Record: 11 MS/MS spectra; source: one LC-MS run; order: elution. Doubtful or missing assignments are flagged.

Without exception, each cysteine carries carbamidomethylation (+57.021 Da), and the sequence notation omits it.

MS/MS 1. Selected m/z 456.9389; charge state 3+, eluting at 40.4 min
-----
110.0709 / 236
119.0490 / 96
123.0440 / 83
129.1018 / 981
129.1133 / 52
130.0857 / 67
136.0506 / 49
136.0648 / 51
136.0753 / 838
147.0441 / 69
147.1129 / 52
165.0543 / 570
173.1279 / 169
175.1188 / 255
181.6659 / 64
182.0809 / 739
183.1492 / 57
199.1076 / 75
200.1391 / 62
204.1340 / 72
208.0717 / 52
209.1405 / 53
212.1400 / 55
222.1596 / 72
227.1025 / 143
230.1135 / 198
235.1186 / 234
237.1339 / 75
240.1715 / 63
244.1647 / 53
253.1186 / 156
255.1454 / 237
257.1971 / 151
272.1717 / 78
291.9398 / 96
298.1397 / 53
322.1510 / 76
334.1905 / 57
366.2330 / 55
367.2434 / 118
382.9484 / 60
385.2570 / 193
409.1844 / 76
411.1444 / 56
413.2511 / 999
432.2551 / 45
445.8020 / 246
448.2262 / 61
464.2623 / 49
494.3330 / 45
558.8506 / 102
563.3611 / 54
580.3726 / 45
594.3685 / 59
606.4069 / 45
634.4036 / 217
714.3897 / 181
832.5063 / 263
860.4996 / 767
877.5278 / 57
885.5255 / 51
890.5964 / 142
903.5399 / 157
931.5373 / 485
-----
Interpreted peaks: y1 +Y = 182.0809 | y2 +A = 253.1186 | b2 +KK = 257.1971 | b2++ = 129.1018 | b8 = 890.5964 | b8++ = 445.8020 | b9++ +P = 494.3330 | b10++ +E = 558.8506 | b11++ +A = 594.3685 | b2-NH3 = 240.1715 | b5-NH3 = 606.4069 | int. APE = 298.1397 | int. PIR = 367.2434 | int. PIRPVA = 634.4036 | R immonium = 129.1133 | Y immonium = 136.0753
Top hit: KKPIRPVAPEAY
Match confidence: fair, 75%

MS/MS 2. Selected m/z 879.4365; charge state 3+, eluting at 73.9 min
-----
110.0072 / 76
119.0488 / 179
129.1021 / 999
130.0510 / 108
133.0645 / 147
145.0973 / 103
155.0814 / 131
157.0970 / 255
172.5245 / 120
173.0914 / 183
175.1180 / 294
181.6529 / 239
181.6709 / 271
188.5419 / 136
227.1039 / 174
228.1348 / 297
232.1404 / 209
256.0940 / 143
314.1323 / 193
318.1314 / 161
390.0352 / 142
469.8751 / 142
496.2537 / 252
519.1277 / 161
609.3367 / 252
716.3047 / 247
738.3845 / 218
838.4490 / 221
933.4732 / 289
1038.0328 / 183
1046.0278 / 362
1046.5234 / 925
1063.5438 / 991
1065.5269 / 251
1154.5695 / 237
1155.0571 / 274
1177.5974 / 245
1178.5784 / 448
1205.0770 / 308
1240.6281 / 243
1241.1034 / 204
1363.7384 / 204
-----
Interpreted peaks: y1 +R = 175.1180 | y2 +G = 232.1404 | y4 +TY = 496.2537 | y5 +I = 609.3367 | y6 +E = 738.3845 | y9 +PEV = 1063.5438 | y10 +N = 1177.5974 | y19++ = 1046.0278 | b2 +GV = 157.0970 | b3 +A = 228.1348 | y9-NH3 = 1046.5234 | a2 = 129.1021 | int. AT-CO = 145.0973 | int. AT-H2O = 155.0814 | int. AT = 173.0914 | int. PE = 227.1039 | int. TDT = 318.1314
Top hit: GVATDTPESLTNSGKNPEVEITYGR with an M+1 precursor
Match confidence: tentative, 60%
Other possibilities: GVATDTPESLTNSGKN[+0.9840]PEVEITYGR (speculative, 20%); GVATDTPESLTN[+0.9840]SGKNPEVEITYGR (speculative, 10%)

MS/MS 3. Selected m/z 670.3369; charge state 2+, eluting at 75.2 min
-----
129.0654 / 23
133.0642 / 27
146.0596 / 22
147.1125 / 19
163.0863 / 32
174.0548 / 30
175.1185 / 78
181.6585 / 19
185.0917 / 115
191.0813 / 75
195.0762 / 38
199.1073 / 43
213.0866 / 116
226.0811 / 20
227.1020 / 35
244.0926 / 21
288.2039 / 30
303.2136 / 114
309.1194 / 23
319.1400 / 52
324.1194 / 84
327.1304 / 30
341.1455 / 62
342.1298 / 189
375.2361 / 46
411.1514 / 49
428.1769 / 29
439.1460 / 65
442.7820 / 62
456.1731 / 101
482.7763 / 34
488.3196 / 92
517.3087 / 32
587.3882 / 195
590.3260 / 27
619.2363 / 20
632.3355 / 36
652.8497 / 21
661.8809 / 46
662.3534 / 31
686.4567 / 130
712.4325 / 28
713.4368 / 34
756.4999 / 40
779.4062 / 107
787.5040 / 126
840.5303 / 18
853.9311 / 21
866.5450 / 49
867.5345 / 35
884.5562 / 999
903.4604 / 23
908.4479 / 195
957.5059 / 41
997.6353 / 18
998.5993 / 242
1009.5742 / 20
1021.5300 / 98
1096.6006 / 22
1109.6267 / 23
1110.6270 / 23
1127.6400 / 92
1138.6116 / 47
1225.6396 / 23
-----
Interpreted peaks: y1 +R = 175.1185 | y2 +K = 303.2136 | y4 +VD = 517.3087 | y5 +D = 632.3355 | y6 +F = 779.4062 | y7 +E = 908.4479 | y8 +L = 1021.5300 | b2 +GA = 129.0654 | b3 +W[+3.9949] = 319.1400
Top hit: GAW[+3.9949]LEFDVDKR
Match confidence: good, 90%
Elemental formula: C60H90N16O19
Calculated mass: 1338.6568 Da
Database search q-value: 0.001
From protein: DNA-directed RNA polymerase subunit beta (rpoB, P9WGY9)
Order not shown by the fragments: G1-A2, V8-D9

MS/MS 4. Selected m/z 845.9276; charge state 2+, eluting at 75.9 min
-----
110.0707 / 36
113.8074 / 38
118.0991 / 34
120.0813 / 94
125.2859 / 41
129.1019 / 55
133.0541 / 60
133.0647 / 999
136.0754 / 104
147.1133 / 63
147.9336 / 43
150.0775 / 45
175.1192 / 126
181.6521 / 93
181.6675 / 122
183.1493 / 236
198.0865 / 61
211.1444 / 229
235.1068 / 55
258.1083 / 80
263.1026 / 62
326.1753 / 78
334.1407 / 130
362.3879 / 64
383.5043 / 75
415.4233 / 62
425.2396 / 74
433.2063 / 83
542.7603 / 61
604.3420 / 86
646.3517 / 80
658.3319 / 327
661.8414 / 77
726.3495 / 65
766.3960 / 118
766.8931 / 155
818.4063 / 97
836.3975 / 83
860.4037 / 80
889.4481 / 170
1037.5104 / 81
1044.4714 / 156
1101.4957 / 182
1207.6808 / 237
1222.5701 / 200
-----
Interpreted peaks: y1 +K = 147.1133 | y5 = 646.3517 | y7 +GD = 818.4063 | y8 +A = 889.4481 | y11 +DAF = 1222.5701 | y14++ +PLV = 766.3960 | y1-H2O = 129.1019 | F immonium = 120.0813 | y14++ 13C = 766.8931
Top hit: SAPLVDAFAGDDREVK with an M+1 precursor
Match confidence: good, 90%
Elemental formula: C73H116N20O26
Calculated mass: 1688.8370 Da
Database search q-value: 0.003
From protein: Conserved protein (Rv2161c, O06216)
Order not shown by the fragments: S1-A2, P3-V5, D6-F8, G10-D11, D12-V15

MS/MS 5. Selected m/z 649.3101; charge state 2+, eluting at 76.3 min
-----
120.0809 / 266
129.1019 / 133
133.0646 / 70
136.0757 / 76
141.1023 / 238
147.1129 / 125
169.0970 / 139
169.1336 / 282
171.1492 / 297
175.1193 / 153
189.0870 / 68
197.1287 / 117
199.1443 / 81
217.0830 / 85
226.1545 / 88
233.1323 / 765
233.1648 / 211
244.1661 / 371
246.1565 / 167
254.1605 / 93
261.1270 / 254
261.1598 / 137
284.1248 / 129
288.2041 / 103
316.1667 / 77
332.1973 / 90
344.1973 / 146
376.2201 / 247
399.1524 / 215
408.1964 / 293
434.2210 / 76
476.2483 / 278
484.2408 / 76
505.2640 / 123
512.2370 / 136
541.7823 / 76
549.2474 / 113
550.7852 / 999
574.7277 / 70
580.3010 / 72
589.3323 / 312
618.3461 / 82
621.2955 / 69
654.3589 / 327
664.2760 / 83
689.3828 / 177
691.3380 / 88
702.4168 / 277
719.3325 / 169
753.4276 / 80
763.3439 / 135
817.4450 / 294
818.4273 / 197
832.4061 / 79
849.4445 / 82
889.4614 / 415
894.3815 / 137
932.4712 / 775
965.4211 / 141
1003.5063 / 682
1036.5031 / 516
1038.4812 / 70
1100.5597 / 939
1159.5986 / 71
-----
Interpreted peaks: y1 +R = 175.1193 | y3 +CV = 434.2210 | y4 +D = 549.2474 | y5 +D = 664.2760 | y6 +V = 763.3439 | y7 +M = 894.3815 | y8 +A = 965.4211 | b2 +IF = 261.1598 | b3 +A = 332.1973 | a2 = 233.1648 | F immonium = 120.0809
Top hit: IFAAMVDDCVR with an M+1 precursor
Match confidence: good, 90%
Elemental formula: C55H89N15O17S2
Calculated mass: 1295.6002 Da
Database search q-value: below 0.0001
From protein: Mycofactocin precursor peptide peptidase (mftE, P9WP59)
Order not shown by the fragments: I1-F2, C9-V10

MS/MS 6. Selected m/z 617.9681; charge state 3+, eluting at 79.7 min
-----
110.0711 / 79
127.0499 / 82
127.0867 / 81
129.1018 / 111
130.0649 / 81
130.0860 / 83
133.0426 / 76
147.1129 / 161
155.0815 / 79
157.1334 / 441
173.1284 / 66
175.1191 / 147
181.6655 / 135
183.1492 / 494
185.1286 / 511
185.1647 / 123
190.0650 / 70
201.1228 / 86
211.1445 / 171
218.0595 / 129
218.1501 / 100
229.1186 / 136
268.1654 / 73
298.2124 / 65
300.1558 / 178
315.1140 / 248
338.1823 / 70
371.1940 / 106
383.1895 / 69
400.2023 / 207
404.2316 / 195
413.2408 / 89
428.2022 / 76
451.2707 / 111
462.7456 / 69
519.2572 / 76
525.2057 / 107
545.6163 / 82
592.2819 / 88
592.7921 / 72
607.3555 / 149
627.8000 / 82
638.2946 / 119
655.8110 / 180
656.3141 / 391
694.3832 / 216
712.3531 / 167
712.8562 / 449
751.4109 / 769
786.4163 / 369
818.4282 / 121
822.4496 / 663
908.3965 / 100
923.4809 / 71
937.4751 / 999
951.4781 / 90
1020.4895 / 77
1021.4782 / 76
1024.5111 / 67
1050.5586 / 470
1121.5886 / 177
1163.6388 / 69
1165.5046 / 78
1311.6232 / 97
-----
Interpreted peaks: y1 +K = 147.1129 | y2 +A = 218.1501 | y3 +W = 404.2316 | y4 +D = 519.2572 | y7 +PGI = 786.4163 | y8 +H = 923.4809 | y13++ = 655.8110 | y14++ +L = 712.3531 | b2 +CG = 218.0595 | b3 +P = 315.1140 | y1-H2O = 129.1018 | y1-NH3 = 130.0860 | y2-NH3 = 201.1228 | y9-H2O = 1020.4895 | y9-NH3 = 1021.4782 | a1 = 133.0426 | a2 = 190.0650 | int. GPI = 268.1654 | H immonium = 110.0711 | y13++ 13C = 656.3141 | y14++ 13C = 712.8562
Top hit: CGPILGASGDHPGIDWAK with an M+1 precursor
Match confidence: firm, 99%
Elemental formula: C81H123N23O25S
Calculated mass: 1849.8781 Da
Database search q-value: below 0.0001
From protein: Glutamate--cysteine ligase EgtA (egtA, P9WPK7)
Order not shown by the fragments: C1-G2, G6-D10, P12-I14

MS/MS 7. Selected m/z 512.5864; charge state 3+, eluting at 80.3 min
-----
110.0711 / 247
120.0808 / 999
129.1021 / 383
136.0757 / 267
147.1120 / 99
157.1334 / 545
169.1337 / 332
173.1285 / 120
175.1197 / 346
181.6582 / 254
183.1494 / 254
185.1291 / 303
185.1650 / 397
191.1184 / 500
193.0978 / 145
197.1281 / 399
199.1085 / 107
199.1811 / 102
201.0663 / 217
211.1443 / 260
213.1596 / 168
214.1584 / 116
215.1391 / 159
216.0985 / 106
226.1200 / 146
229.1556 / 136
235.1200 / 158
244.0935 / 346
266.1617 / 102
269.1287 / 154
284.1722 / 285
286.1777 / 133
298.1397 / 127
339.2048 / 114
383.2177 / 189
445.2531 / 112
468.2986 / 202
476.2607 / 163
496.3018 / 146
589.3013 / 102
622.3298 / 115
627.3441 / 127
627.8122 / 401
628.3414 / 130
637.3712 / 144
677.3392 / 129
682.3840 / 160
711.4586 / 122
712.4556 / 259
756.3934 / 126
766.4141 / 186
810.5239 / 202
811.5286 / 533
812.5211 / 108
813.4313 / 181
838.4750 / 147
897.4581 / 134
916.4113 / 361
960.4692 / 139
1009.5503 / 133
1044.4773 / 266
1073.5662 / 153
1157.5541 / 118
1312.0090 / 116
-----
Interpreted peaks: y1 +K = 147.1120 | y2 +H = 284.1722 | y4 +AL = 468.2986 | y6 +DV = 682.3840 | y7 +M = 813.4313 | y8 +M[+15.9949] = 960.4692 | y9 +I = 1073.5662 | y1-H2O = 129.1021 | y2-H2O = 266.1617 | y9-CH4SO = 1009.5503 | a2 = 191.1184 | H immonium = 110.0711 | F immonium = 120.0808
Top hit: AFDQIM[+15.9949]MDVALHK with an M+1 precursor
Match confidence: good, 90%
Elemental formula: C67H107N17O20S2
Calculated mass: 1533.7320 Da
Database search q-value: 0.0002
From protein: 1-deoxy-D-xylulose-5-phosphate synthase (dxs, P9WNS3)
Order not shown by the fragments: A1-Q4, D8-V9, A10-L11

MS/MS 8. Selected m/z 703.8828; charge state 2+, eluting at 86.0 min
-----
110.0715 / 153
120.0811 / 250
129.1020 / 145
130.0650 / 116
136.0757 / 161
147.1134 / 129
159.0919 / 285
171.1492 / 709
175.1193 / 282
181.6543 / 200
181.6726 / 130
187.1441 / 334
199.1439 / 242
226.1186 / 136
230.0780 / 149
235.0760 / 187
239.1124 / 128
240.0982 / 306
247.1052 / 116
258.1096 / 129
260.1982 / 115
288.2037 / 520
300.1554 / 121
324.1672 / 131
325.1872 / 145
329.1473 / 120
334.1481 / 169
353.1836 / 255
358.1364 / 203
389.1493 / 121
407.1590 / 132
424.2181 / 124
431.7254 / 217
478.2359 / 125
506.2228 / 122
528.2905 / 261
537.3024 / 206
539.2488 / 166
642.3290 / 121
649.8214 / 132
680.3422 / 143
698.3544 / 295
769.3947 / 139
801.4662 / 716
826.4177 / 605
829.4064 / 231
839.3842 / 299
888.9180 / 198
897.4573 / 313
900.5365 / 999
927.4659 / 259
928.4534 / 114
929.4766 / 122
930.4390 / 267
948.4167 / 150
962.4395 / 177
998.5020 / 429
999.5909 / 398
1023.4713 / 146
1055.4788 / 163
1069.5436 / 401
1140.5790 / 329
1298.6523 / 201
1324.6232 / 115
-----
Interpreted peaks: y1 +R = 175.1193 | y7 = 801.4662 | y8 +V = 900.5365 | y9 +V = 999.5909 | b4 = 407.1590 | b5 +V = 506.2228 | b4-H2O = 389.1493 | a5 = 478.2359
Top hit: ATSM[+15.9949]VVVPVMLSR with an M+1 precursor
Match confidence: fair, 65%

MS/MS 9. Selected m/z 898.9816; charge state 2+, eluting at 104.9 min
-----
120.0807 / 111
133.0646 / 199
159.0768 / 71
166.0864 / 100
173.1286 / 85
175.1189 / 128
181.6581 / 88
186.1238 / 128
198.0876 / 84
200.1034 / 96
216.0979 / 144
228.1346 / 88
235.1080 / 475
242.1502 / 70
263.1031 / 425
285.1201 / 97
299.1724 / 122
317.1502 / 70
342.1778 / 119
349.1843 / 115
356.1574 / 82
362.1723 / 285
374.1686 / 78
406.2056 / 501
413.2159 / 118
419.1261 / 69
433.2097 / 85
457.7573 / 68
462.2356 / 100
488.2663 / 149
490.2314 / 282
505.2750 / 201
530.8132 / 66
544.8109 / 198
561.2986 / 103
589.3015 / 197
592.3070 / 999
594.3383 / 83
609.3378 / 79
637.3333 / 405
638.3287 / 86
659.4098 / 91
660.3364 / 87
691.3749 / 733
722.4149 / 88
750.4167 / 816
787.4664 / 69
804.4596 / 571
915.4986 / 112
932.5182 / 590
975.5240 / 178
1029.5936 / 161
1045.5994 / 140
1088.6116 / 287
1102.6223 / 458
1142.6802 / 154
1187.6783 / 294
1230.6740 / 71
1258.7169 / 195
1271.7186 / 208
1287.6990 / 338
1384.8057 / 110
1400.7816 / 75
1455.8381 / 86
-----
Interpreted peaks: y1 +F = 166.0864 | b6 = 637.3333 | b7 +I = 750.4167 | b9 +PQ = 975.5240 | b9++ = 488.2663 | b10 +L = 1088.6116 | b10++ = 544.8109 | b11 +V = 1187.6783 | b11++ = 594.3383 | b12 +A = 1258.7169 | a2 = 173.1286 | a6 = 609.3378 | int. ASQS = 374.1686 | F immonium = 120.0807
Top hit: SLLDAHIPQLVASQSAF
Match confidence: good, 85%
Elemental formula: C81H129N21O25
Calculated mass: 1795.9468 Da
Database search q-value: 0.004
From protein: ESAT-6-like protein EsxG (esxG, O53692)
Order not shown by the fragments: S1-H6, P8-Q9, S13-A16

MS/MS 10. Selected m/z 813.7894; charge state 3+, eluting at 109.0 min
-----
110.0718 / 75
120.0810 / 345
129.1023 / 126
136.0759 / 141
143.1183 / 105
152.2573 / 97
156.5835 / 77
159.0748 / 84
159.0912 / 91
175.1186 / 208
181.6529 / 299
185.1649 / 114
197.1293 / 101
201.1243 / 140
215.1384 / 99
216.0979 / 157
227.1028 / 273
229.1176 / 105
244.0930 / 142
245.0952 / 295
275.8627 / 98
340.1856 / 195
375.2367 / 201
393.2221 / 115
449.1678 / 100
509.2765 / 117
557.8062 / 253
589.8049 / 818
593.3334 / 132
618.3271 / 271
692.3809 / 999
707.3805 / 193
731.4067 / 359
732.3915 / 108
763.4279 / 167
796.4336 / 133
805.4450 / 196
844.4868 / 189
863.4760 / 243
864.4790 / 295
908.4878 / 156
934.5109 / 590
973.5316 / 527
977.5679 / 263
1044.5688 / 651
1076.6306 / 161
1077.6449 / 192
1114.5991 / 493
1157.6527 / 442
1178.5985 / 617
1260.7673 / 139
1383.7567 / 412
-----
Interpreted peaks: y1 +R = 175.1186 | y3 +AF = 393.2221 | y6 +TNV = 707.3805 | y8 +GV = 863.4760 | y9 +A = 934.5109 | y11 +PM[+15.9949] = 1178.5985 | y11++ = 589.8049 | y14++ +VLA = 731.4067 | y18++ = 908.4878 | b10 = 977.5679 | b11 +V = 1076.6306 | b13 +LA = 1260.7673 | y11-CH4SO = 1114.5991 | y11-CH4SO++ = 557.8062 | b8-H2O = 763.4279 | a2 = 143.1183 | int. PIE = 340.1856 | F immonium = 120.0810 | y8 13C = 864.4790
Top hit: IGPIELASPVVLAPM[+15.9949]AGVTNVAFR with an M+1 precursor
Match confidence: good, 90%
Elemental formula: C111H184N28O31S
Calculated mass: 2437.3403 Da
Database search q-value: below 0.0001
From protein: Probable tRNA-dihydrouridine synthase (dus, P9WNS7)
Order not shown by the fragments: I1-L6, A7-V10, L12-A13, P14-M15, G17-V18, T19-V21, A22-F23

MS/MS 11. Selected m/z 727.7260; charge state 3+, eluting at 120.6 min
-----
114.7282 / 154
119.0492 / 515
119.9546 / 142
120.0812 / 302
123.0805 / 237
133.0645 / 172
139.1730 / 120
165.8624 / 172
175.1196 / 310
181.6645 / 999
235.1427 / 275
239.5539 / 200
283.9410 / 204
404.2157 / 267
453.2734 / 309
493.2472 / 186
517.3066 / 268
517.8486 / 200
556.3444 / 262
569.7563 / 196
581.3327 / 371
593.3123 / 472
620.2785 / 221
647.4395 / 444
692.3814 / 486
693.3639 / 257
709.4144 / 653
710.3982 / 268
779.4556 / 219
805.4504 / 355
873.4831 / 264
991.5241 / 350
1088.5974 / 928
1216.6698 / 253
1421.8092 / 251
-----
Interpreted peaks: y1 +R = 175.1196 | y5 = 593.3123 | y6 +V = 692.3814 | y7 +L = 805.4504 | y8 +W = 991.5241 | y9 +P = 1088.5974 | y11 +GA = 1216.6698 | a2 = 235.1427 | F immonium = 120.0812
Top hit: VYTGYAPVIGAPWLVAFAER with an M+1 precursor
Match confidence: good, 90%
Elemental formula: C106H154N24O26
Calculated mass: 2179.1466 Da
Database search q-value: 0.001
From protein: Phthioceranic/hydroxyphthioceranic acid synthase (pks2, P9WQE9)
Order not shown by the fragments: V1-I9, G10-A11, A16-E19

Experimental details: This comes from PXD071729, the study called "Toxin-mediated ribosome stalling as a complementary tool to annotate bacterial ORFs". The specimen is from Mycobacterium tuberculosis H37Rv. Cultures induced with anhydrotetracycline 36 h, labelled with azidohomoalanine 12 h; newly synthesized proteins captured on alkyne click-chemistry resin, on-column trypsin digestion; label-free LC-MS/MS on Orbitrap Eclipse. Peptides were generated by digestion with trypsin. What were the spectra measured on? Orbitrap Eclipse.